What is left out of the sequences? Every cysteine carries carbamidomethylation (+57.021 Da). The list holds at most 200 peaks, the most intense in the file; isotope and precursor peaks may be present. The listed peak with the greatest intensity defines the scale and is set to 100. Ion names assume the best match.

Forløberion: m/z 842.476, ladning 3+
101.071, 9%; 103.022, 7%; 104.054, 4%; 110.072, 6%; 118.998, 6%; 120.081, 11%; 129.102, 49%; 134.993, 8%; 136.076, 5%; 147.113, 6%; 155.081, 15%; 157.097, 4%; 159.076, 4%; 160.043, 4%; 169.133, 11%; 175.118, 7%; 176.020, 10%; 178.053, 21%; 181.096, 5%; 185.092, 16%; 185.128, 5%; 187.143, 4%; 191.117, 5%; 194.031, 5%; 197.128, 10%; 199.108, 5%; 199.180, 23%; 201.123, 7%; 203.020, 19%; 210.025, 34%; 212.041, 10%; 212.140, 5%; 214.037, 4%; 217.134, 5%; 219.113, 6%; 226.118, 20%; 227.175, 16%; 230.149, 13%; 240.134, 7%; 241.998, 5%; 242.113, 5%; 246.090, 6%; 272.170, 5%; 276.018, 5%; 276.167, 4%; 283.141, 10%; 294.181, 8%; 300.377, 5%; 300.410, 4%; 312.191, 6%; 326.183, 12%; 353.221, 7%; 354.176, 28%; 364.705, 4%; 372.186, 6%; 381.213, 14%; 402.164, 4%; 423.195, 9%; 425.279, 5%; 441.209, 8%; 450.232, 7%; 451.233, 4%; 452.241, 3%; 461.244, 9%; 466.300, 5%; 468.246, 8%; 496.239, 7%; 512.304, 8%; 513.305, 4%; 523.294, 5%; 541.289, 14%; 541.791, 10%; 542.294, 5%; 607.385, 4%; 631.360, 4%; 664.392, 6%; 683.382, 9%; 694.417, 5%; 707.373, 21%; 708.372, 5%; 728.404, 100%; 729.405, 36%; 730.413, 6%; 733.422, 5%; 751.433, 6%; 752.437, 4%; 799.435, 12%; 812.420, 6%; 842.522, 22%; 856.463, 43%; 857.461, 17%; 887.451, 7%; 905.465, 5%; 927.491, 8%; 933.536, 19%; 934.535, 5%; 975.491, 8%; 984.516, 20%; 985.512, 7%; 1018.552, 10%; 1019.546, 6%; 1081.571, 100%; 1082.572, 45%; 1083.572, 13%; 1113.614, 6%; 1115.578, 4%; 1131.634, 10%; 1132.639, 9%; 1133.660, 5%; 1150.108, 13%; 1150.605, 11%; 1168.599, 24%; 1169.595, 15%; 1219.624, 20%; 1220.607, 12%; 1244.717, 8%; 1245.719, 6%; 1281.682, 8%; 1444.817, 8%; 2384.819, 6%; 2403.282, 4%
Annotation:
101.071 → Imm-Q
155.081 → internal PG
157.097 → internal PS-CO
169.133 → internal PV-CO
175.118 → y1
181.096 → internal PT-H2O
185.092 → internal PS
197.128 → internal PV
199.108 → internal PT
199.180 → a2
201.123 → internal LS
226.118 → internal PGA
227.175 → b2
240.134 → internal PAA
242.113 → internal SPG
276.167 → y2
283.141 → internal PGAG
294.181 → internal PTL-H2O
312.191 → internal PTL
354.176 → internal PGAGA
364.705 → y7(2+)
381.213 → internal PSPV
461.244 → y4
468.246 → internal PSPVS
512.304 → internal PTLLS
513.305 → internal PTLLS isotope
541.289 → y12(2+)
541.791 → y12(2+) isotope
542.294 → y12(2+) 2nd isotope
607.385 → b6
631.360 → y6
694.417 → b7
728.404 → y7
729.405 → y7 isotope
730.413 → y7 2nd isotope
799.435 → y8
856.463 → y9
857.461 → y9 isotope
927.491 → y10
933.536 → b10
934.535 → b10 isotope
984.516 → y11
985.512 → y11 isotope
1081.571 → y12
1082.572 → y12 isotope
1083.572 → y12 2nd isotope
1113.614 → b12-H2O
1131.634 → b12
1132.639 → b12 isotope
1150.108 → y25(2+)
1150.605 → y25(2+) isotope
1168.599 → y13
1169.595 → y13 isotope
1244.717 → b13
1245.719 → b13 isotope
1281.682 → y14
1444.817 → b15
Ranked matches:
* ILPSPVSPAAPTLLSPGAGAPGLGQTR - firm, 99%
PTMs: none
Calculated monoisotopic mass: 2524.4013 Da
Protein's organism: Mus musculus
Residues whose order the peaks leave open: P3-V6, P8-A10, P11-T12, G22-L23, G24-Q25

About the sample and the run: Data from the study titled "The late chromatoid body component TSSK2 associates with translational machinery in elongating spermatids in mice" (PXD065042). The sample was sourced from Mus musculus. Conditions of this sample: strain: C57BL/6; material: testis lysate; treatment: anti-TSSK2 immunoprecipitation; extract: co-immunoprecipitation on Protein G beads. The protease used was trypsin. The spectra come from Q Exactive HF, and fragmentation was by HCD.